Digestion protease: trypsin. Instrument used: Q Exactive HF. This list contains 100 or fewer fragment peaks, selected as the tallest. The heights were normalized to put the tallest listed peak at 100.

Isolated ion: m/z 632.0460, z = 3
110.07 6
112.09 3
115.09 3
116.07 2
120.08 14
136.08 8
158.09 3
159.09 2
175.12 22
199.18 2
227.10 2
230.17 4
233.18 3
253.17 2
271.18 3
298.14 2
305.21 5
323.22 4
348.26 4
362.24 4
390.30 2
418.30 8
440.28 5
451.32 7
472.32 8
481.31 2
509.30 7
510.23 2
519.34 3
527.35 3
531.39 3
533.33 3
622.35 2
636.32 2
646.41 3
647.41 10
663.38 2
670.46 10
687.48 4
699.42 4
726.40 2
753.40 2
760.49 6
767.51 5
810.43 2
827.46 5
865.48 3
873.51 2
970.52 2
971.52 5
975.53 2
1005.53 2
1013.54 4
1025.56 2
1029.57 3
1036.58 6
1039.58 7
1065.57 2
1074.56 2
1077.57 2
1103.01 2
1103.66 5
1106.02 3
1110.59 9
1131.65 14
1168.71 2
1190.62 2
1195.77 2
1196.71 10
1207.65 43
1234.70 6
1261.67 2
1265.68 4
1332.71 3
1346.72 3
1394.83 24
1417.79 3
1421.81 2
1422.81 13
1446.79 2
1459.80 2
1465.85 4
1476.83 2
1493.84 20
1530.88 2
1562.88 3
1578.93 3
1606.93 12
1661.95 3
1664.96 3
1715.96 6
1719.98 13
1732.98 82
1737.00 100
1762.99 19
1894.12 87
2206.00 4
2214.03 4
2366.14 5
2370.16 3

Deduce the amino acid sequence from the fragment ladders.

The precursor has m/z 632.0460 and charge 3+, which gives a neutral mass of 1893.116 Da.

Here is the y series, read from the C-terminus and starting from water plus a proton (19.018):
y1 175.12: +156.10 = R
y 472.32: +297.20 = a stretch that the mass alone does not identify
y 827.46: +355.14 = a stretch that the mass alone does not identify
y 1013.54: +186.08 = W
y 1110.59: +97.05 = P
y 1207.65: +97.06 = P
y 1476.83: +269.18 = possibly L/I + R
Between the last y ion and the whole peptide (MH+): 417.29 = L/I with the terminal +304.21

b ladder as read from the N-terminus, with a proton (1.007) as the base:
b1 418.30: +417.29 = L/I with the terminal +304.21
b2 531.39: +113.09 = L/I
b3 687.48: +156.09 = R
b 1196.71: +509.23 = a stretch that the mass alone does not identify
b 1422.81: +226.10 = possibly E + P
b 1493.84: +71.03 = A
b 1606.93: +113.09 = L/I
Delta mass, final b ion to full peptide (MH+ minus water): 269.18 = possibly L/I + R

Across the two ladders, b 1196.71 to the complement of y 827.46: 129.04 = E
Across the two ladders, b 1606.93 to the complement of y 175.12: 113.08 = L/I

So far the sequence reads (tmtpro)-LLRPPWE[226.10]ALLR, with masses in place of the unread parts. Leu and Ile weigh the same, so both are written L.

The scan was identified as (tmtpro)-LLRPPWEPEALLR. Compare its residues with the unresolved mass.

Gap 226.10 -> PE (226.095)
Peptide mass: 1893.116 Da (calculated).

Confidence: 0.99
Annotated peaks: y1 = 175.12, y4 = 472.32, y7 = 827.46, y8 = 1013.54, y9 = 1110.59, y10 = 1207.65, y12 = 1476.83, b1 = 418.30, b2 = 531.39, b3 = 687.48, b7 = 1196.71, b9 = 1422.81, b10 = 1493.84, b11 = 1606.93, y1-NH3 = 158.09, y2-NH3 = 271.18, y7-NH3 = 810.43, y10-NH3 = 1190.62, y11-NH3 = 1346.72, y12-NH3 = 1459.80, b3-NH3 = 670.46, b4-NH3 = 767.51, a1 = 390.30, a7 = 1168.71, a10 = 1465.85, a11 = 1578.93, p = 1894.12, PEA internal = 298.14, PPWE internal = 510.23, imm. R-NH3 = 112.09, imm. W = 159.09, tag ion = 305.21